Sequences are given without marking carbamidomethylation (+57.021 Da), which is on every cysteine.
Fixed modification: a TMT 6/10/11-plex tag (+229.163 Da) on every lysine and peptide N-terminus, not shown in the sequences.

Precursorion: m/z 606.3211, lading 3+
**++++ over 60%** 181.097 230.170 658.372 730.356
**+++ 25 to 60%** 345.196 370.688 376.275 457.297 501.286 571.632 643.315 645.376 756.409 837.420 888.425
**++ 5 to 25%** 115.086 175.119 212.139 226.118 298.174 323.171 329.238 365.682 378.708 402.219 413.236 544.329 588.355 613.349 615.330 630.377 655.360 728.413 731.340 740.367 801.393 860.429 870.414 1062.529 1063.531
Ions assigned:
y1: 175.119
intact tag: 230.170
PPQ internal: 323.171
b1: 329.238
y6^2: 370.688
b2: 457.297
b3: 544.329
a4: 630.377
y5: 643.315
b4: 658.372
y6: 740.367
y7: 837.420
y9: 1062.529
y9 isotope: 1063.531
Likeliest peptide: VQSNPPQPPPQQDR
Confidence in the match: 0.99
Mods: only the fixed ones | Molecular formula: C75[13C]4H126N23[15N]O25 | Calculated monoisotopic mass: 1815.9430 Da | Precursor mass error: -0.9 ppm | Explained intensity: 39% | Cleavages seen: 9 of 13 | Peptide ends: one end was not made by the enzyme

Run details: Material from Drosophila melanogaster was analysed. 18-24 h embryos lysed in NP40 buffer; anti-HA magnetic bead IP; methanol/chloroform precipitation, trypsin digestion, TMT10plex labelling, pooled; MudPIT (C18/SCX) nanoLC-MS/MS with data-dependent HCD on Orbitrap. Conditions of this sample: material: embryos; time: 18-24 h after egg laying; extract: anti-HA immunoprecipitation; mixed conditions: BRWD3-HA IP and Oregon-R control IP, 3 replicates each. Protease for the digest: trypsin. These are HCD spectra acquired on Orbitrap Fusion.